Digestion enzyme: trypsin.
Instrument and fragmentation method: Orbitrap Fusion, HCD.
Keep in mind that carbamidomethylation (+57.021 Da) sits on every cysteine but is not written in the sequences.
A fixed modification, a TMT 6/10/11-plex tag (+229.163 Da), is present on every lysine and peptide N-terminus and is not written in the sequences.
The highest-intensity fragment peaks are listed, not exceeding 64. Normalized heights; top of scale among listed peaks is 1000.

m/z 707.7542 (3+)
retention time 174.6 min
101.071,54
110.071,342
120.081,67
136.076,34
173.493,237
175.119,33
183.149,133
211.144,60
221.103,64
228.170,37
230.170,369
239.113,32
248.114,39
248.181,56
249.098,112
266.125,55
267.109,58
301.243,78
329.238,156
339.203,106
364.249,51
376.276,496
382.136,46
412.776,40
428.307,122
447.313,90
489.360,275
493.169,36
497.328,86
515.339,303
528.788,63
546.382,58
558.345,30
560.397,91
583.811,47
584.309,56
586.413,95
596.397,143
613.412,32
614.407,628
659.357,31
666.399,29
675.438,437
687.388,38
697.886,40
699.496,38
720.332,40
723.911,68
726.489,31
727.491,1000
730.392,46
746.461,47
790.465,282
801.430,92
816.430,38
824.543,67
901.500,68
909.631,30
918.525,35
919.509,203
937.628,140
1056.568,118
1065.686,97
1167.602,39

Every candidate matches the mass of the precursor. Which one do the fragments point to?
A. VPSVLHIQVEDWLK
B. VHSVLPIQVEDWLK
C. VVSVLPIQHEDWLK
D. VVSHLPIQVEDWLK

C. Compare the matched b and y ions: 8 for A, 8 for B, 18 for C and 10 for D.

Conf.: 99%
Peak identities:
y_1+ +K	376.276
y_2+ +L	489.360
y_3+ +W	675.438
y_4+ +D	790.465
y_5+ +E	919.509
y_6+ +H	1056.568
y_6++	528.788
y_9++ +PIQ	697.886
b_1+ +V	329.238
b_2+ +V	428.307
b_3+ +S	515.339
b_4+ +V	614.407
b_5+ +L	727.491
b_6+ +P	824.543
b_7+ +I	937.628
b_8+ +Q	1065.686
b_10++ +HE	666.399
b_11++ +D	723.911
y_5-H2O+	901.500
y_7-NH3+	1167.602
y_7-H2O++	583.811
y_7-NH3++	584.309
b_3-H2O+	497.328
b_4-H2O+	596.397
a_1+	301.243
a_4+	586.413
a_5+	699.496
a_7+	909.631
internal LP-CO	183.149
internal LP	211.144
internal HE-CO	239.113
internal HE-H2O	249.098
internal QH	266.125
internal HE	267.109
internal PIQ	339.203
internal HED	382.136
internal PIQHED	720.332
imm. Q	101.071
imm. H	110.071
whole tag	230.170
Probably mixed in: ESVNAAFETSLAEGLK (3+, m/z 708.72): y_3+ 546.382, b_4+ 659.357, b_5+ 730.392, y_5+ 746.461, b_6+ 801.430